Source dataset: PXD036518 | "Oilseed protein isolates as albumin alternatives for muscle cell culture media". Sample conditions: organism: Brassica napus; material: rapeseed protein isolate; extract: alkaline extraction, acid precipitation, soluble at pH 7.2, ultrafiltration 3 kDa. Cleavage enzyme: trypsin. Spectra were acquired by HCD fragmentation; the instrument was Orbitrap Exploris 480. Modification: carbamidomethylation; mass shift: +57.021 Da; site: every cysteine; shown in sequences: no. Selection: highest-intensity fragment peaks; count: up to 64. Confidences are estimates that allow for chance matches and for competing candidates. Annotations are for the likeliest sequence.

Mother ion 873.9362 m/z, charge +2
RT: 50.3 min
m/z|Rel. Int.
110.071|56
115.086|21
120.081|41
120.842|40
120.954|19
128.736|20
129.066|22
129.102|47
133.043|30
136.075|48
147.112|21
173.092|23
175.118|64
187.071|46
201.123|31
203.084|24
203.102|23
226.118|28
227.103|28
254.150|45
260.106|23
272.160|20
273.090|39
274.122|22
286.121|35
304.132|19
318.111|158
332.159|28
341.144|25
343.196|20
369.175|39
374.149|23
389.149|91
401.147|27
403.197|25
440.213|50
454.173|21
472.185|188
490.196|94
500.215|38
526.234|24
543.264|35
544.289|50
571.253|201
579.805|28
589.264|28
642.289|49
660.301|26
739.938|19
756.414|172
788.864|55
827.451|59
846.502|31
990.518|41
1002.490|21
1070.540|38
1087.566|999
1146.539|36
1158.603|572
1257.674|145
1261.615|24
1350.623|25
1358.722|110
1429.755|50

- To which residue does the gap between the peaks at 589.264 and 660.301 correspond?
  The gap comes to 71.037. The residue that fits is alanine (A), residue mass 71.037.

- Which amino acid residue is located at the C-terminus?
  R, arginine.

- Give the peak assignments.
  110.071  imm H
120.081  imm F
136.075  imm Y
173.092  internal-AT
175.118  y1
187.071  b2
201.123  internal-TV
203.084  internal-AM
254.150  internal-ATV-H2O
272.160  internal-ATV
274.122  internal-AMA
286.121  internal-MAT-H2O
304.132  internal-MAT
318.111  b3
332.159  internal-APY
343.196  internal-ATVA
389.149  b4
403.197  internal-APYA
472.185  b5-H2O
490.196  b5
543.264  y4-NH3
544.289  y9(2+)
571.253  b6-H2O
579.805  y10(2+)
589.264  b6
642.289  b7-H2O
660.301  b7
756.414  y6
827.451  y7
990.518  y8
1070.540  y9-NH3
1087.566  y9
1158.603  y10
1257.674  y11
1358.722  y12
1429.755  y13

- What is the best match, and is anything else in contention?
  DAMATVAPYAPVTFHR [99%]

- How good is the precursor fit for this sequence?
  The theoretical value, m/z 873.9352, yields a relative error of +1.1 ppm.

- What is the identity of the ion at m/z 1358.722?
  That's y12 at m/z 1358.722, in other words the last 12 residues (TVAPYAPVTFHR), charge 1+.

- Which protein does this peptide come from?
  Uncharacterized protein (HID58_080631, A0ABQ7Y5F3, Brassica napus), residues 11 to 26; the same sequence is also encoded elsewhere (other genes: 3).